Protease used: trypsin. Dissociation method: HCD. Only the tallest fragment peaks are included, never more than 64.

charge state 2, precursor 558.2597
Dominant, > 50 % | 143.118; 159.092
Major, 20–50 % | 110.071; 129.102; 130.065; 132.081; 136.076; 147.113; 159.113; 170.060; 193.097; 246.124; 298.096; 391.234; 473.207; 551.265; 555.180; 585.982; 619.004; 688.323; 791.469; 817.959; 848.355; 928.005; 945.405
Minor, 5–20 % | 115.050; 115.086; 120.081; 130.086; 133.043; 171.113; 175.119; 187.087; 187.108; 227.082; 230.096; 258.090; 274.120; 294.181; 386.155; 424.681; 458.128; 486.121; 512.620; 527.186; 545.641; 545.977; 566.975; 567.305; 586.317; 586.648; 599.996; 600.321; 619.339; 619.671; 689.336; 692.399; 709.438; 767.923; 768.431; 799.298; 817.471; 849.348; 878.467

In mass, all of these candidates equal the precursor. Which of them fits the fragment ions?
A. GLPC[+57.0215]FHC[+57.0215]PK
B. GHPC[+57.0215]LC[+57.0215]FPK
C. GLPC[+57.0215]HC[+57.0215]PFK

Answer: C

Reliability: 99%
Labelled peaks:
a(2): 143.118
y(7) 2+: 473.207
y(7): 945.405
y(6): 848.355
y(1)-H2O: 129.102
int(PC[+57.0215]HC[+57.0215]): 555.180
Imm-H: 110.071
y(5): 688.323
y(4): 551.265
y(1): 147.113
y(3): 391.234
y(1)-NH3: 130.086
Imm-F: 120.081
int(C[+57.0215]HC[+57.0215]): 458.128
int(PC[+57.0215]HC[+57.0215]PF): 799.298
Imm-C(cam): 133.043
y(6) 2+: 424.681
y(2): 294.181
b(2): 171.113